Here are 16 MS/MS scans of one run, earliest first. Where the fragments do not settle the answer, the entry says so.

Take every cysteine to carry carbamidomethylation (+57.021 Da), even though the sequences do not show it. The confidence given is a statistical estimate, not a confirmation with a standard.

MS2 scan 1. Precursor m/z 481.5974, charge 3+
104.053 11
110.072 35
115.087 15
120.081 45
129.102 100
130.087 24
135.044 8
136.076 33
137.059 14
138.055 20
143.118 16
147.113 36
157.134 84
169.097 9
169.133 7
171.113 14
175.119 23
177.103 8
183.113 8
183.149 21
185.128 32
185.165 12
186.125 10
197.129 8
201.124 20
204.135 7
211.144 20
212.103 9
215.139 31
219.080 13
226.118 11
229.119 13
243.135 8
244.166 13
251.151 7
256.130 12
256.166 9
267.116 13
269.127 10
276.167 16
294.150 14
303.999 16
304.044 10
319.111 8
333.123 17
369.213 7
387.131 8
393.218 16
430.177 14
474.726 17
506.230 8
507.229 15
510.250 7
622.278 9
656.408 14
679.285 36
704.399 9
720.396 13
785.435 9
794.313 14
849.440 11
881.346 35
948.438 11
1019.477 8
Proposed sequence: LPLVAPSKENMDK with an M+1 precursor [75%]
Peak assignments:
m/z 104.053: Imm-M
m/z 129.102: y1-H2O
m/z 130.087: y1-NH3
m/z 147.113: y1
m/z 183.149: a2
m/z 211.144: b2
m/z 474.726: y8++
m/z 507.229: y4
m/z 510.250: y9++
m/z 948.438: y8
m/z 1019.477: y9

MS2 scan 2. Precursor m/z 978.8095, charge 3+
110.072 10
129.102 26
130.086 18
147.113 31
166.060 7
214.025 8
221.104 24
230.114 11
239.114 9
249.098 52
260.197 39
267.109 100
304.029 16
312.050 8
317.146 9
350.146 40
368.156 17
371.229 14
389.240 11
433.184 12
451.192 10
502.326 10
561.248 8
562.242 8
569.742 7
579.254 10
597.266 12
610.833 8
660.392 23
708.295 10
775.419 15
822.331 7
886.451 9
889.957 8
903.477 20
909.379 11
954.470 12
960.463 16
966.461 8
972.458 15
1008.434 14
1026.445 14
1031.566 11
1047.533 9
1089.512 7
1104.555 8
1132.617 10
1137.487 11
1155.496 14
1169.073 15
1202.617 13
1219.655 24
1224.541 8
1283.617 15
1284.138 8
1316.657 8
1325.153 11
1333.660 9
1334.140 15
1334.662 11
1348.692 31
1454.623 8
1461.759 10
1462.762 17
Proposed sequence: EHTTQENSVESTQ(+0.98)IESTKQDSALEIK with an M+1 precursor [85%]
Stretches of unproven order: E1-H2, T4-Q5, S8-V9, S11-Q13, S21-A22
Peak assignments:
m/z 110.072: Imm-H
m/z 129.102: y1-H2O
m/z 130.086: y1-NH3
m/z 147.113: y1
m/z 230.114: internal-TQ
m/z 239.114: a2
m/z 249.098: b2-H2O
m/z 260.197: y2
m/z 267.109: b2
m/z 350.146: b3-H2O
m/z 368.156: b3
m/z 371.229: y3-H2O
m/z 389.240: y3
m/z 451.192: b4-H2O
m/z 502.326: y4
m/z 569.742: b10-NH3++
m/z 579.254: b5-H2O
m/z 597.266: b5
m/z 660.392: y6
m/z 708.295: b6-H2O
m/z 775.419: y7
m/z 822.331: b7-H2O
m/z 886.451: y8-NH3
m/z 889.957: y16++
m/z 903.477: y8
m/z 909.379: b8-H2O
m/z 954.470: y17++
m/z 972.458: p-H2O+++
m/z 1008.434: b9-H2O
m/z 1026.445: b9
m/z 1031.566: y9
m/z 1047.533: y19++
m/z 1104.555: y20++
m/z 1132.617: y10
m/z 1137.487: b20++
m/z 1155.496: b10
m/z 1169.073: y21++
m/z 1202.617: y11-NH3
m/z 1219.655: y11
m/z 1283.617: y23++
m/z 1325.153: y24-H2O++
m/z 1334.140: y24++
m/z 1348.692: y12
m/z 1454.623: b13-H2O
m/z 1461.759: y13
m/z 1462.762: y13 isotope

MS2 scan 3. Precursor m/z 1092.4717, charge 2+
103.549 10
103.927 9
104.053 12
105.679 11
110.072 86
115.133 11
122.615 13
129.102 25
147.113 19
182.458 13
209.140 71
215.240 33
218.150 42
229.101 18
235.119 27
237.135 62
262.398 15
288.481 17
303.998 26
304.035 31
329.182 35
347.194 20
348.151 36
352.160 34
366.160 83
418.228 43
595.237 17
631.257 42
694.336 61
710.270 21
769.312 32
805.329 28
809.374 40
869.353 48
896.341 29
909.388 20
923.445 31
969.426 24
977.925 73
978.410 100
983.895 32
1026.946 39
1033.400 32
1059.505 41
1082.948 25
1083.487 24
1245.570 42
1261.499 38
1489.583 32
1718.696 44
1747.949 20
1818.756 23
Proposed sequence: MPHVNN(+0.98)EDGEHIDFEAEAK with an M+1 precursor [55%]; alternatively MPHVN(+0.98)NEDGEHIDFEAEAK with an M+1 precursor [35%]
Peak assignments, assuming the first:
m/z 104.053: Imm-M
m/z 110.072: Imm-H
m/z 129.102: y1-H2O
m/z 147.113: y1
m/z 209.140: internal-HV-CO
m/z 218.150: y2
m/z 229.101: b2
m/z 235.119: internal-PH
m/z 237.135: internal-HV
m/z 329.182: y3-H2O
m/z 347.194: y3
m/z 348.151: b3-H2O
m/z 366.160: b3
m/z 418.228: y4
m/z 631.257: b11++
m/z 694.336: y6
m/z 805.329: b7-H2O
m/z 809.374: y7
m/z 909.388: y16++
m/z 969.426: y17-NH3++
m/z 977.925: y17++
m/z 1059.505: y9
m/z 1082.948: p-H2O++
m/z 1245.570: y11
m/z 1261.499: b11
m/z 1489.583: b13
m/z 1718.696: y15
m/z 1818.756: b16-H2O

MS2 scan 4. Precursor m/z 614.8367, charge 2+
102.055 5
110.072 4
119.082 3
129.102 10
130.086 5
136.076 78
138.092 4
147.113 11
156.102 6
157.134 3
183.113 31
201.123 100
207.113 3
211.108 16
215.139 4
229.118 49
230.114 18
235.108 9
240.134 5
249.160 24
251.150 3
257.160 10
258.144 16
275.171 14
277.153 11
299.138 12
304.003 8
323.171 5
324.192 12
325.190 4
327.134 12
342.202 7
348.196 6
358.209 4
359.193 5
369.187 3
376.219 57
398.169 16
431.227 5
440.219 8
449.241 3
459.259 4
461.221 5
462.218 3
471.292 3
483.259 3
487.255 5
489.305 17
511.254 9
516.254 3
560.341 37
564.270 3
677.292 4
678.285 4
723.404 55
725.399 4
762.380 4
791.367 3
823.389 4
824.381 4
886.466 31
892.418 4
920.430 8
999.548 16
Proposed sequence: EVLYYAITQK with an M+1 precursor [99%]
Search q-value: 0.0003
Stretches of unproven order: E1-V2
Peak assignments:
m/z 102.055: a1
m/z 129.102: y1-H2O
m/z 130.086: y1-NH3
m/z 136.076: Imm-Y
m/z 147.113: y1
m/z 201.123: a2
m/z 207.113: internal-YA-CO
m/z 211.108: b2-H2O
m/z 215.139: internal-IT
m/z 229.118: b2
m/z 230.114: internal-TQ
m/z 235.108: internal-YA
m/z 249.160: internal-LY-CO
m/z 257.160: y2-H2O
m/z 258.144: y2-NH3
m/z 275.171: y2
m/z 277.153: internal-LY
m/z 299.138: internal-YY-CO
m/z 324.192: b3-H2O
m/z 327.134: internal-YY
m/z 342.202: b3
m/z 358.209: y3-H2O
m/z 359.193: y3-NH3
m/z 376.219: y3
m/z 398.169: internal-YYA
m/z 440.219: internal-LYY
m/z 449.241: internal-YAIT
m/z 471.292: y4-H2O
m/z 487.255: b4-H2O
m/z 489.305: y4
m/z 511.254: internal-LYYA
m/z 560.341: y5
m/z 723.404: y6
m/z 886.466: y7
m/z 999.548: y8

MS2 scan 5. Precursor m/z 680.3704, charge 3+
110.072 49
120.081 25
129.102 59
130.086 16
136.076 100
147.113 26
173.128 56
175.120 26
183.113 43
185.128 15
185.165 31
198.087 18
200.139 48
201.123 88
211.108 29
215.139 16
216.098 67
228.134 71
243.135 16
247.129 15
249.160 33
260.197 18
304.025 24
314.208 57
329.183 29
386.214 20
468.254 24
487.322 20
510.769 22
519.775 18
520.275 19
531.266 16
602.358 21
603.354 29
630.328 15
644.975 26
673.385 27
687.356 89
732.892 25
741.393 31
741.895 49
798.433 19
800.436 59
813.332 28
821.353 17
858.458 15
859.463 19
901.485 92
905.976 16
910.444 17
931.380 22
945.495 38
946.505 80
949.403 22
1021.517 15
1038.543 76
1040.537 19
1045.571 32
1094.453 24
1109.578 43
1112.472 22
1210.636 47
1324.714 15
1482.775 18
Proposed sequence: INTNISALTAHTIGVQNNR with an M+2 precursor [95%]
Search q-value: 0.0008
Stretches of unproven order: I1-N2, N4-I5, S6-L8, Q16-N18
Peak assignments:
m/z 110.072: Imm-H
m/z 175.120: y1
m/z 200.139: a2
m/z 211.108: b2-NH3
m/z 228.134: b2
m/z 329.183: b3
m/z 510.769: y9-H2O++
m/z 519.775: y9++
m/z 520.275: y9++ isotope
m/z 531.266: y4
m/z 630.328: y5
m/z 687.356: y6
m/z 732.892: y14-NH3++
m/z 741.393: y14++
m/z 741.895: y14++ isotope
m/z 800.436: y7
m/z 901.485: y8
m/z 1021.517: y9-NH3
m/z 1038.543: y9
m/z 1109.578: y10
m/z 1210.636: y11

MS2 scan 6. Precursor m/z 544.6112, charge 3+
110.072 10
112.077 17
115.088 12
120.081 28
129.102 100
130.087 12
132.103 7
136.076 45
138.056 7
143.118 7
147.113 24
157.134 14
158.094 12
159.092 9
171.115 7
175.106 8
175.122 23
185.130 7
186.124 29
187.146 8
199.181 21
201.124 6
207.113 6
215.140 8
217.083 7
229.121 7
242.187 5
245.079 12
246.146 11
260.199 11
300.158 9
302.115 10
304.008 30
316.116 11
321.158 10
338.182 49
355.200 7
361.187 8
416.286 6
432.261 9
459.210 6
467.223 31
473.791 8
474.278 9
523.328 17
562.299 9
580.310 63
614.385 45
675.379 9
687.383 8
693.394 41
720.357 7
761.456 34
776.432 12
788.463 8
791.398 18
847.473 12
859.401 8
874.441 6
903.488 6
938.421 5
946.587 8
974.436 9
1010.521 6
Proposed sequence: LKDEAYAM(+15.99)ILEYR with an M+1 precursor [98%]
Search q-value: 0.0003
Stretches of unproven order: L1-K2, D3-Y6
Peak assignments:
m/z 136.076: Imm-Y
m/z 158.094: y1-NH3
m/z 175.122: y1
m/z 242.187: b2
m/z 316.116: internal-DEA
m/z 321.158: y2-NH3
m/z 338.182: y2
m/z 467.223: y3
m/z 562.299: y4-H2O
m/z 580.310: y4
m/z 675.379: y5-H2O
m/z 693.394: y5
m/z 720.357: b6
m/z 776.432: y6-CH4SO
m/z 791.398: b7
m/z 847.473: y7-CH4SO

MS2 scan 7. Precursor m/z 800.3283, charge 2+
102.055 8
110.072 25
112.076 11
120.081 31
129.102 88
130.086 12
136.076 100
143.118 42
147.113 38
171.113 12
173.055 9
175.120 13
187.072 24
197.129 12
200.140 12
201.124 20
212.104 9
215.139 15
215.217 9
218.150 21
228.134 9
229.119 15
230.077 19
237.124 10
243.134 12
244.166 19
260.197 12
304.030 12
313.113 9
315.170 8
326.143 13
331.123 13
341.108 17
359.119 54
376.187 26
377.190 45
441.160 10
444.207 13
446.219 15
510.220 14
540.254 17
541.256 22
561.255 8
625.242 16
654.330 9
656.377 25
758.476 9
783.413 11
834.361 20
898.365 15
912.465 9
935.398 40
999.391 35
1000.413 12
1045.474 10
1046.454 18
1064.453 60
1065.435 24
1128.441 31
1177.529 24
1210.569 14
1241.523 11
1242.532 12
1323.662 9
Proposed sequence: N(+0.98)GGEIETCLDM(+15.99)GMR [50%]; alternatively N(+0.98)GGEIETCLDMGM(+15.99)R [45%]
These differ only in where the modification sits.
Peak assignments, assuming the first:
m/z 102.055: Imm-E
m/z 173.055: b2
m/z 175.120: y1
m/z 230.077: b3
m/z 331.123: a4
m/z 341.108: b4-H2O
m/z 359.119: b4
m/z 446.219: y4-CH4SO
m/z 510.220: y4
m/z 625.242: y5
m/z 834.361: y7-CH4SO
m/z 898.365: y7
m/z 999.391: y8
m/z 1064.453: y9-CH4SO
m/z 1128.441: y9
m/z 1177.529: y10-CH4SO
m/z 1241.523: y10
m/z 1242.532: y10 isotope

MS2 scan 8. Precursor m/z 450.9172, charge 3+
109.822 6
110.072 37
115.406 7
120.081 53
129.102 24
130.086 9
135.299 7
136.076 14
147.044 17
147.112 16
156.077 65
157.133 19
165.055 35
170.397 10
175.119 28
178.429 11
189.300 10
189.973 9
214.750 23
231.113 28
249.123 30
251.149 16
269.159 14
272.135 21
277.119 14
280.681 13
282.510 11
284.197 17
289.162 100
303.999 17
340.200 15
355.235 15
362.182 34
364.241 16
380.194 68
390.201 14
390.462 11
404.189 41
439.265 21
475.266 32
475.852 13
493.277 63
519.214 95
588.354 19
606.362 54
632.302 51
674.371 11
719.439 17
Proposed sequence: ELHIILLDN(+0.98)NR [98%]
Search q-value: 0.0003
Stretches of unproven order: E1-H3
Peak assignments:
m/z 110.072: Imm-H
m/z 175.119: y1
m/z 251.149: internal-LH
m/z 272.135: y2-NH3
m/z 289.162: y2
m/z 362.182: b3-H2O
m/z 380.194: b3
m/z 404.189: y3
m/z 475.266: b4-H2O
m/z 493.277: b4
m/z 519.214: y4
m/z 588.354: b5-H2O
m/z 606.362: b5
m/z 632.302: y5
m/z 719.439: b6

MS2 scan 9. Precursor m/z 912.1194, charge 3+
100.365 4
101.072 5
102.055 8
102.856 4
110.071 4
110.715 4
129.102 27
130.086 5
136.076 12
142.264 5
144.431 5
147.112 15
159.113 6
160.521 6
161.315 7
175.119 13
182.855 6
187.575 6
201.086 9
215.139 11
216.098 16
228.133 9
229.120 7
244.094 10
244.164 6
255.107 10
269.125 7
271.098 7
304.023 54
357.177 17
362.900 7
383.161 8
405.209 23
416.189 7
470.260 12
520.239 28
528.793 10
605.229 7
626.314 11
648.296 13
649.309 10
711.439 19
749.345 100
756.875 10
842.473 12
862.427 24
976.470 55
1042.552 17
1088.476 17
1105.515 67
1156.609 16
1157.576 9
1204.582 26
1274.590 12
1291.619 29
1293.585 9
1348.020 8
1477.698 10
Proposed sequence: KILNEIMAENTGQSVENITQDTER with an M+1 precursor [99%]
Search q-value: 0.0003
Stretches of unproven order: K1-I6, A8-E9, T11-Q13, T22-E23
Peak assignments:
m/z 101.072: Imm-Q
m/z 102.055: Imm-E
m/z 175.119: y1
m/z 201.086: internal-AE
m/z 215.139: internal-IT
m/z 216.098: internal-NT
m/z 228.133: internal-LN
m/z 229.120: internal-VE
m/z 244.094: internal-NE
m/z 357.177: internal-LNE
m/z 405.209: y3
m/z 470.260: internal-ILNE
m/z 520.239: y4
m/z 648.296: y5
m/z 711.439: b6
m/z 749.345: y6
m/z 756.875: b14-NH3++
m/z 842.473: b7
m/z 862.427: y7
m/z 976.470: y8
m/z 1042.552: b9
m/z 1088.476: y9-NH3
m/z 1105.515: y9
m/z 1156.609: b10
m/z 1204.582: y10
m/z 1274.590: y11-NH3
m/z 1291.619: y11

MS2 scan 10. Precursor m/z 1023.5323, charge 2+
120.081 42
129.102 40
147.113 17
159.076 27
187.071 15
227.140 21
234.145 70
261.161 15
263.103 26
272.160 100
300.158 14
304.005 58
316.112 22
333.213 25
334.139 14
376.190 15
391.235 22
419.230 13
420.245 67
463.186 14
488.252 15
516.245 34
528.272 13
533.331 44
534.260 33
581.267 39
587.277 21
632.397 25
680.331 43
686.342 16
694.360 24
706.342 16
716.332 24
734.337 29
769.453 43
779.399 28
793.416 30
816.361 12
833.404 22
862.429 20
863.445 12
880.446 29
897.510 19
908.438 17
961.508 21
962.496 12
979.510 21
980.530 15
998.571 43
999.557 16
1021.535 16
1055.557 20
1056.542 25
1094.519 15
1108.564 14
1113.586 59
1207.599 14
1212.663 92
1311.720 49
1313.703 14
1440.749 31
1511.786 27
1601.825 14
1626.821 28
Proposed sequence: TGLFDAEVVDTQHVISVSK with an M+1 precursor [99%]
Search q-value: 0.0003
Stretches of unproven order: T1-G2
Peak assignments:
m/z 120.081: Imm-F
m/z 129.102: y1-H2O
m/z 147.113: y1
m/z 159.076: b2
m/z 187.071: internal-DA
m/z 234.145: y2
m/z 261.161: internal-LF
m/z 263.103: internal-FD
m/z 272.160: b3
m/z 316.112: internal-DAE
m/z 333.213: y3
m/z 334.139: internal-FDA
m/z 376.190: internal-LFD
m/z 391.235: a4
m/z 419.230: b4
m/z 420.245: y4
m/z 516.245: b5-H2O
m/z 533.331: y5
m/z 534.260: b5
m/z 587.277: b6-H2O
m/z 632.397: y6
m/z 706.342: a7
m/z 716.332: b7-H2O
m/z 734.337: b7
m/z 769.453: y7
m/z 833.404: b8
m/z 897.510: y8
m/z 998.571: y9
m/z 1113.586: y10
m/z 1212.663: y11
m/z 1311.720: y12
m/z 1440.749: y13
m/z 1511.786: y14
m/z 1626.821: y15

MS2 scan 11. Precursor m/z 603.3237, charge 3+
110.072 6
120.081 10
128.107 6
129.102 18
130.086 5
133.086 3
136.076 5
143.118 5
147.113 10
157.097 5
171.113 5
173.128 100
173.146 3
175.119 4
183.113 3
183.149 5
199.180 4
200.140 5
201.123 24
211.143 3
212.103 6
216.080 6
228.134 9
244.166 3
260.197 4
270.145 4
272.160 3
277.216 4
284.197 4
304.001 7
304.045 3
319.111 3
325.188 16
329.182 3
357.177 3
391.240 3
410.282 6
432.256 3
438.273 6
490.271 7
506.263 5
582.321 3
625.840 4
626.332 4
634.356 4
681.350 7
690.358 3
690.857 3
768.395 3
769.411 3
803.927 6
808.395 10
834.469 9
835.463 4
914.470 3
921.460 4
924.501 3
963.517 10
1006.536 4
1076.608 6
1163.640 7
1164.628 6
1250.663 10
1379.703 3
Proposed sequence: SIAGVESSLESLKDMIK with an M+1 precursor [99%]
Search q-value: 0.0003
Stretches of unproven order: S1-I2, S11-L12
Peak assignments:
m/z 129.102: y1-H2O
m/z 130.086: y1-NH3
m/z 147.113: y1
m/z 157.097: internal-GV
m/z 173.128: a2
m/z 183.113: b2-H2O
m/z 201.123: b2
m/z 228.134: internal-AGV
m/z 244.166: a3
m/z 260.197: y2
m/z 272.160: b3
m/z 329.182: b4
m/z 357.177: internal-AGVE
m/z 391.240: y3
m/z 506.263: y4
m/z 582.321: y10++
m/z 625.840: y11++
m/z 634.356: y5
m/z 681.350: y12-H2O++
m/z 690.358: y12++
m/z 690.857: y12++ isotope
m/z 768.395: y14++
m/z 803.927: y15++
m/z 834.469: y7
m/z 963.517: y8
m/z 1076.608: y9
m/z 1163.640: y10
m/z 1250.663: y11
m/z 1379.703: y12

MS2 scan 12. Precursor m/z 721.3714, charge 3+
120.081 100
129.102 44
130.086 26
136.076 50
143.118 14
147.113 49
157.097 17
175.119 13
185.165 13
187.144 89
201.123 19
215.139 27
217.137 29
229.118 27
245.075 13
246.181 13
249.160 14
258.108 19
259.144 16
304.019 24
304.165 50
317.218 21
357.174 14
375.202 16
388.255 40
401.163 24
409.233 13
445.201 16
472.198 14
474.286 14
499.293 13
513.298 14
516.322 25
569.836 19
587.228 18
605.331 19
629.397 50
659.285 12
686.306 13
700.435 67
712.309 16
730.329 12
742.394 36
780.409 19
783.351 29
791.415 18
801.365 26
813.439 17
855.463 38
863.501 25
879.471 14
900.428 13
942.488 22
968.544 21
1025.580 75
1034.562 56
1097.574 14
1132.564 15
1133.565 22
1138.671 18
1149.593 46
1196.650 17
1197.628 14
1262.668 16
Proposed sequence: TLDDVDAAVIN(+0.98)GNYALQAGLK [90%]
Stretches of unproven order: T1-L2, V5-D6, G12-N13, G19-L20
Peak assignments:
m/z 129.102: y1-H2O
m/z 130.086: y1-NH3
m/z 136.076: Imm-Y
m/z 147.113: y1
m/z 187.144: a2
m/z 201.123: internal-LD-CO
m/z 215.139: b2
m/z 229.118: internal-LD
m/z 258.108: internal-DAA
m/z 317.218: y3
m/z 357.174: internal-VDAA
m/z 388.255: y4
m/z 445.201: b4
m/z 499.293: y5-NH3
m/z 516.322: y5
m/z 629.397: y6
m/z 659.285: b6
m/z 700.435: y7
m/z 712.309: b7-H2O
m/z 730.329: b7
m/z 783.351: b8-H2O
m/z 801.365: b8
m/z 863.501: y8
m/z 900.428: b9
m/z 1034.562: y10
m/z 1132.564: y11-NH3
m/z 1149.593: y11
m/z 1262.668: y12

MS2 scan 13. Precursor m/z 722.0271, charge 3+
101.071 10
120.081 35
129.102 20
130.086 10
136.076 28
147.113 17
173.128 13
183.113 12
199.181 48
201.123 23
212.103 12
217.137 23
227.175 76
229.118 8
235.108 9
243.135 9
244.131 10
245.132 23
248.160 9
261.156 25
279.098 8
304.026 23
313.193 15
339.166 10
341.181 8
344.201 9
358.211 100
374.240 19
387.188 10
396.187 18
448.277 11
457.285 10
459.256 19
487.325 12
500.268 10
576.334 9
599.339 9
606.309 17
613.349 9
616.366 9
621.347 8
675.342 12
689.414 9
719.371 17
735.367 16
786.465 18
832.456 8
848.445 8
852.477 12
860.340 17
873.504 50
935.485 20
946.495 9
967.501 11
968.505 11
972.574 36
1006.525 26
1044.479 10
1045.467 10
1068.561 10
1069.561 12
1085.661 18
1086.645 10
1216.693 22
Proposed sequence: EVQGMN(+0.98)AELAIASLEFTPNK with an M+1 precursor [90%]
Stretches of unproven order: E1-V2, Q3-E8, L9-I11, E15-F16
Peak assignments:
m/z 101.071: Imm-Q
m/z 120.081: Imm-F
m/z 129.102: y1-H2O
m/z 130.086: y1-NH3
m/z 147.113: y1
m/z 201.123: a2
m/z 229.118: b2
m/z 244.131: y2-NH3
m/z 261.156: y2
m/z 339.166: b3-H2O
m/z 341.181: y3-NH3
m/z 358.211: y3
m/z 396.187: b4-H2O
m/z 459.256: y4
m/z 735.367: y6
m/z 848.445: y7
m/z 860.340: b8
m/z 935.485: y8
m/z 1006.525: y9

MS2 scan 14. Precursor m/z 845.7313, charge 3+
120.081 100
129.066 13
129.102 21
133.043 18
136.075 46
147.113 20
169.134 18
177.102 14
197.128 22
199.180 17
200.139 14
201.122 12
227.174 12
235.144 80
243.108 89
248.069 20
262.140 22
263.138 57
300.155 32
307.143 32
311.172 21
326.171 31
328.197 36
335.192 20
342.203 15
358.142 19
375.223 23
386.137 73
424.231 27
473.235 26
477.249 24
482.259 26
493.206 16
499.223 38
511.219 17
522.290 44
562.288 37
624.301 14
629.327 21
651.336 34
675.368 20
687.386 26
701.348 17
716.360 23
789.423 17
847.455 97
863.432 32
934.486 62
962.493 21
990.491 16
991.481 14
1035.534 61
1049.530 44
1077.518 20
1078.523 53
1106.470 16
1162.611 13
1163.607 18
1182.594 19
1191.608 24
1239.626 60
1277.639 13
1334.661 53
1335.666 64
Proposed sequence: YVLGEIN(+0.98)CSCVGFTSPVEFLDK [85%]; alternatively YVLGEINCSCVGFTSPVEFLDK with an M+1 precursor [5%]
The 1 Da shift has two readings: isotope or deamidation.
Stretches of unproven order: Y1-V2, L3-E5, N7-V11, P16-V17
Peak assignments, assuming the first:
m/z 120.081: Imm-F
m/z 129.102: y1-H2O
m/z 133.043: Imm-C(cam)
m/z 136.075: Imm-Y
m/z 147.113: y1
m/z 169.134: internal-PV-CO
m/z 197.128: internal-PV
m/z 235.144: a2
m/z 248.069: internal-CS
m/z 262.140: y2
m/z 263.138: b2
m/z 300.155: internal-LGE
m/z 326.171: y5++
m/z 375.223: y3
m/z 424.231: y7++
m/z 473.235: internal-PVEF
m/z 522.290: y4
m/z 562.288: b5
m/z 651.336: y5
m/z 675.368: b6
m/z 701.348: internal-PVEFLD
m/z 847.455: y7
m/z 934.486: y8
m/z 1035.534: y9
m/z 1182.594: y10
m/z 1239.626: y11

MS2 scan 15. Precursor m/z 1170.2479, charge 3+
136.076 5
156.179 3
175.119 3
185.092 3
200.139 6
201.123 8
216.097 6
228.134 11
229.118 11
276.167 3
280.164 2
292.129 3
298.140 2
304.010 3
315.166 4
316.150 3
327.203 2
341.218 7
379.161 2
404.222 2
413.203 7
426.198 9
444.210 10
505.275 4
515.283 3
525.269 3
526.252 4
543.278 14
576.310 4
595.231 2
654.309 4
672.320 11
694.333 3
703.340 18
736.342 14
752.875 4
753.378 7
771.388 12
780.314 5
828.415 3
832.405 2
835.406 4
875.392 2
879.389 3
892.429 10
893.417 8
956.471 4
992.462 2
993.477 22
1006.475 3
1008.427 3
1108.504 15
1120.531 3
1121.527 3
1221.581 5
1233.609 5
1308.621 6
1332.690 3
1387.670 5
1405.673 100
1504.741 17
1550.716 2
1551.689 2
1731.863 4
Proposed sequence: DLSQVEVGGASESYQIINIVPSLDTGVCATQTR with an M+1 precursor [95%]
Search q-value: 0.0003
Stretches of unproven order: D1-L2, G9-A10, S11-I17, N18-I19
Peak assignments:
m/z 136.076: Imm-Y
m/z 175.119: y1
m/z 185.092: internal-PS
m/z 200.139: internal-QV-CO
m/z 201.123: a2
m/z 216.097: internal-SQ
m/z 228.134: internal-QV
m/z 229.118: b2
m/z 276.167: y2
m/z 292.129: internal-YQ
m/z 298.140: b3-H2O
m/z 315.166: internal-SQV
m/z 316.150: b3
m/z 327.203: internal-NIV
m/z 341.218: internal-IIN
m/z 379.161: internal-SYQ
m/z 404.222: y3
m/z 413.203: internal-PSLD
m/z 426.198: b4-H2O
m/z 444.210: b4
m/z 505.275: y4
m/z 515.283: a5
m/z 525.269: b5-H2O
m/z 526.252: b5-NH3
m/z 543.278: b5
m/z 576.310: y5
m/z 654.309: b6-H2O
m/z 672.320: b6
m/z 694.333: y13-H2O++
m/z 703.340: y13++
m/z 736.342: y6
m/z 752.875: y14++
m/z 753.378: b7-H2O
m/z 771.388: b7
m/z 828.415: b8
m/z 835.406: y7
m/z 892.429: y8
m/z 956.471: b10
m/z 993.477: y9
m/z 1108.504: y10
m/z 1221.581: y11
m/z 1308.621: y12
m/z 1387.670: y13-H2O
m/z 1405.673: y13
m/z 1504.741: y14
m/z 1731.863: y16

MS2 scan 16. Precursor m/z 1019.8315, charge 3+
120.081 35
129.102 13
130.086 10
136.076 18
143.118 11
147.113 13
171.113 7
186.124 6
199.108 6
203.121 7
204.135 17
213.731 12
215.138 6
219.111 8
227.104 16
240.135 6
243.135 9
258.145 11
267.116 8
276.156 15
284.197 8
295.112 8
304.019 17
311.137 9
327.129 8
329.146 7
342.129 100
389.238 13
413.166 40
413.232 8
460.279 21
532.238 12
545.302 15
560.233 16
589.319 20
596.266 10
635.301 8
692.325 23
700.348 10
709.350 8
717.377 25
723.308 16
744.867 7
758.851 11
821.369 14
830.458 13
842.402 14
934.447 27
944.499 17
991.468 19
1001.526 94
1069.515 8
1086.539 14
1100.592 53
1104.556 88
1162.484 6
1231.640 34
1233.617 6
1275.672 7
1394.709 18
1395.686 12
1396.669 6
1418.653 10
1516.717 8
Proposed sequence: GILEGKYDDIPEN(+0.98)AFYMVGNIQEALEK [90%]
Stretches of unproven order: G1-I2, E4-D9, P11-A14
Peak assignments:
m/z 120.081: Imm-F
m/z 129.102: y1-H2O
m/z 130.086: y1-NH3
m/z 136.076: Imm-Y
m/z 143.118: a2
m/z 147.113: y1
m/z 171.113: b2
m/z 186.124: internal-GK
m/z 199.108: internal-PE-CO
m/z 215.138: internal-LE-CO
m/z 219.111: internal-AF
m/z 227.104: internal-PE
m/z 243.135: internal-LE
m/z 258.145: y2-H2O
m/z 267.116: internal-YM-CO
m/z 276.156: y2
m/z 284.197: b3
m/z 295.112: internal-YM
m/z 311.137: internal-FY
m/z 329.146: internal-QEA
m/z 342.129: internal-PEN(+0.98)
m/z 389.238: y3
m/z 413.166: internal-PEN(+0.98)A
m/z 460.279: y4
m/z 560.233: internal-PEN(+0.98)AF
m/z 589.319: y5
m/z 700.348: y6-NH3
m/z 717.377: y6
m/z 830.458: y7
m/z 944.499: y8
m/z 991.468: b9
m/z 1001.526: y9
m/z 1086.539: b10-H2O
m/z 1100.592: y10
m/z 1104.556: b10
m/z 1231.640: y11
m/z 1394.709: y12
m/z 1516.717: b14

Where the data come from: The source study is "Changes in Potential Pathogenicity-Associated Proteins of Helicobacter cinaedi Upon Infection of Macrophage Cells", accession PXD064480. The sample originates from Helicobacter cinaedi CCUG 18818 = ATCC BAA-847. Digestion was done with trypsin. The experiment used Q Exactive HF as its mass spectrometer.